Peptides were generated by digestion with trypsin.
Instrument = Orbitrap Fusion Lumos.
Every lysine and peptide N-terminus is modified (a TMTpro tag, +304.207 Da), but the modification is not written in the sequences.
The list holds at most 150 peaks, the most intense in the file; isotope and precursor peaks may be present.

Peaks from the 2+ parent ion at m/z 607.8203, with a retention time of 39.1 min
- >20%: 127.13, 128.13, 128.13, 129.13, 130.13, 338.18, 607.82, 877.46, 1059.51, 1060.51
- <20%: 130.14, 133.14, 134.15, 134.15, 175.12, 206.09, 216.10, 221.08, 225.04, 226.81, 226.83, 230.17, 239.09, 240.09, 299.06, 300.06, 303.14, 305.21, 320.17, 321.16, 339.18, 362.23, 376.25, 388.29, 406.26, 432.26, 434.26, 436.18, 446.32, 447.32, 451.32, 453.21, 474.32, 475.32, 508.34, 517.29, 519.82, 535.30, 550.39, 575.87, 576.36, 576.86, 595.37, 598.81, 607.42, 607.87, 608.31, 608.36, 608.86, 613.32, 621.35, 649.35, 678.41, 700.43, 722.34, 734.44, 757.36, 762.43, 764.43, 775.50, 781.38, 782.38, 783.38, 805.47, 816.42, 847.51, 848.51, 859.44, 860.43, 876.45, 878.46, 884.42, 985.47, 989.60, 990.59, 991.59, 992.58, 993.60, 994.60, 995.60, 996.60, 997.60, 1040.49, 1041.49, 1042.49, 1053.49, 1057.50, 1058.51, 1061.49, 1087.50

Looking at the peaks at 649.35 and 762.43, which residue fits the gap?
Peak-to-peak difference 113.08; matches leucine or isoleucine (L/I), residue mass 113.08.

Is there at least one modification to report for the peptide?
No, none to report.

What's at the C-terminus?
Arginine, i.e. R.

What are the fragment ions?
175.12 y1 +R, 338.18 y2 +Y, 453.21 y3 +D, 781.38 y6 +TNI, 434.26 b1 +E, 535.30 b2 +T, 649.35 b3 +N, 762.43 b4 +I, 877.46 b5 +D, 320.17 y2-H2O, 321.16 y2-NH3, 436.18 y3-NH3, 517.29 b2-H2O, 859.44 b5-H2O, 860.43 b5-NH3, 406.26 a1, 621.35 a3, 734.44 a4, 598.81 p-H2O^2, 607.82 p^2, 216.10 internal TN, 305.21 cleaved tag, 127.13 reporter ion, 128.13 reporter ion, 128.13 reporter ion, 129.13 reporter ion, 130.13 reporter ion, 130.14 reporter ion, 133.14 reporter ion, 134.15 reporter ion, 134.15 reporter ion, 339.18 y2+i, 782.38 y6+i, 878.46 b5+i

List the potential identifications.
- ETNIDYR | 99%